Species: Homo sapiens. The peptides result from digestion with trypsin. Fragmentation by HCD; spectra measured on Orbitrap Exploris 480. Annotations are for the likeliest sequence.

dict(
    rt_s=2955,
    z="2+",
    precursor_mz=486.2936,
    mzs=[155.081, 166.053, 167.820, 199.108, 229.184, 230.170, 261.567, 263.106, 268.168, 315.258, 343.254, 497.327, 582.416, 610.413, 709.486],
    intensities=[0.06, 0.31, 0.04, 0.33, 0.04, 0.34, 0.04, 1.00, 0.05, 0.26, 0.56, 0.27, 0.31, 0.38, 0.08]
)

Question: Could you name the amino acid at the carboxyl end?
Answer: M, methionine.

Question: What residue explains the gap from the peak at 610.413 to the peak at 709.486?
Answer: The gap amounts to 99.073; the matching residue is valine (V) at residue mass 99.068.

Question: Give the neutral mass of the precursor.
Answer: Take the m/z, subtract 1.00728, multiply what remains by 2, and you get 970.573 Da.

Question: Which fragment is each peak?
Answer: int. PG at 155.08, y(1) at 166.05, y(2)-CH4SO at 199.11, whole tag at 230.17, y(2) at 263.11, int. PGI at 268.17, a(1) at 315.26, b(1) at 343.25, b(3) at 497.33, a(4) at 582.42, b(4) at 610.41, b(5) at 709.49

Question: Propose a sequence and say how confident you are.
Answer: [TMT6plex]-IPGIVPM[Oxidation] (confidence 0.90) or [TMT6plex]-IPGIVP[Oxidation]M (confidence 0.05)
Too few site-determining ions to place the modification firmly.

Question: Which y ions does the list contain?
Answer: y1 and y2.

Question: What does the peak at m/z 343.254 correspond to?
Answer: m/z 343.254 is identified as b(1), representing the first residue (I), charge 1+.